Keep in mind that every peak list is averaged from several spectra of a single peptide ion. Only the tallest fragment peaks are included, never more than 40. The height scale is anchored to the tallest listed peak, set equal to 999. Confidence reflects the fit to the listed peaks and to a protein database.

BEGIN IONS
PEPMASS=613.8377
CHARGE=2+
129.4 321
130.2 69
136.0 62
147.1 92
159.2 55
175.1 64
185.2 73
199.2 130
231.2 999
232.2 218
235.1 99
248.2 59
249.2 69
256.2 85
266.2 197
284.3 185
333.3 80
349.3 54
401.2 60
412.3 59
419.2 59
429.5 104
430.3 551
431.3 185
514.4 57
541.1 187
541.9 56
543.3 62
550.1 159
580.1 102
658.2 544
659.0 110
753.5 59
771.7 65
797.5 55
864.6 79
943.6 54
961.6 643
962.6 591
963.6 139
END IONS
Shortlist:
1. KHPSFSLPWK	99%
Calculated monoisotopic mass: 1225.6608 Da
Share of listed intensity explained: 39%
Cleavages seen: 7 of 9
Assignments: y1-NH3 = 130.2, y1 = 147.1, W immonium = 159.2, b2-H2O = 248.2, b2-NH3 = 249.2, b2 = 266.2, y2 = 333.3, y3-H2O = 412.3, y3 = 430.3, y3 M+1 = 431.3, b9++ or y9-H2O++ = 541.1, y4 = 543.3, y9++ = 550.1, b7 = 797.5, y7 = 864.6, y8-H2O = 943.6, y8 = 961.6

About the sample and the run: The sample material stems from Zea mays. Fragmentation mode: HCD. Fragments were measured at unit resolution, so match them within 0.5 m/z.